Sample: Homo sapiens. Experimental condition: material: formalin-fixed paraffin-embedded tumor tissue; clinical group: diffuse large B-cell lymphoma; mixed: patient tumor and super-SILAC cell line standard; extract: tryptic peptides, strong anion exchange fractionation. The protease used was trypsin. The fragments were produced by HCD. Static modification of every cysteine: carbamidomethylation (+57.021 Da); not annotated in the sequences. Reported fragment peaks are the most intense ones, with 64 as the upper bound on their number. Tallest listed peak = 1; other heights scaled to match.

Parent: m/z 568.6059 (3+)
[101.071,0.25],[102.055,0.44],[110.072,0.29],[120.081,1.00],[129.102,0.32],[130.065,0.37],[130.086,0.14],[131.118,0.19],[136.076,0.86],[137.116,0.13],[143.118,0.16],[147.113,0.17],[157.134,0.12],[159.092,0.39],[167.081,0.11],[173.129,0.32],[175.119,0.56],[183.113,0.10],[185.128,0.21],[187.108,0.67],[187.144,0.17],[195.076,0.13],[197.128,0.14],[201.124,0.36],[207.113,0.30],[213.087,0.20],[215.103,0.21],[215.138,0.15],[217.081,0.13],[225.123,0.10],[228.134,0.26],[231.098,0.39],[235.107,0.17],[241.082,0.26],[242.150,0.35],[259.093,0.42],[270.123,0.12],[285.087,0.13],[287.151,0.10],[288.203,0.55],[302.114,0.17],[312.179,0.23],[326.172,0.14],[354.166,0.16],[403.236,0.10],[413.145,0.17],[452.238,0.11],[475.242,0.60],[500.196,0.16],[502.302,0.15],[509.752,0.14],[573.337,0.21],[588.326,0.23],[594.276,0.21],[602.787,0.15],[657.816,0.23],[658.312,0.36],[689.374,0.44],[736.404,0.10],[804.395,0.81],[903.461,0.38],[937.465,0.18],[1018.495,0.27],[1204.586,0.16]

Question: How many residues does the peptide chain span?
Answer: Residues: 13.

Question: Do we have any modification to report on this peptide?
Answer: No modification to report.

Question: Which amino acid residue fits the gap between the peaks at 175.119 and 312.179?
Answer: The gap amounts to 137.060; the matching residue is histidine (H) at residue mass 137.059.

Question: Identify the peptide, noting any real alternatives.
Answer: EEIQWDVDTIYHR (prob. 0.99)

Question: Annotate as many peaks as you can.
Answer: imm Q (101.071), a1 (102.055), imm H (110.072), imm Y (136.076), imm W (159.092), y1 (175.119), int. DV-CO (187.108), int. TI-CO (187.144), int. TI-H2O (197.128), int. DV (215.103), int. TI (215.138), int. DT (217.081), a2 (231.098), b2-H2O (241.082), int. IQ (242.150), b2 (259.093), int. WD (302.114), y2 (312.179), b3-H2O (354.166), y7 2+ (452.238), y3 (475.242), y8 2+ (509.752), y4 (588.326), y9-NH3 2+ (594.276), y9 2+ (602.787), y10-H2O 2+ (657.816), y10-NH3 2+ (658.312), y5 (689.374), y6 (804.395), y7 (903.461), y8 (1018.495), y9 (1204.586)

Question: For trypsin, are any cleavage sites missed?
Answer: None present.

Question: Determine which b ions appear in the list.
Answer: b2.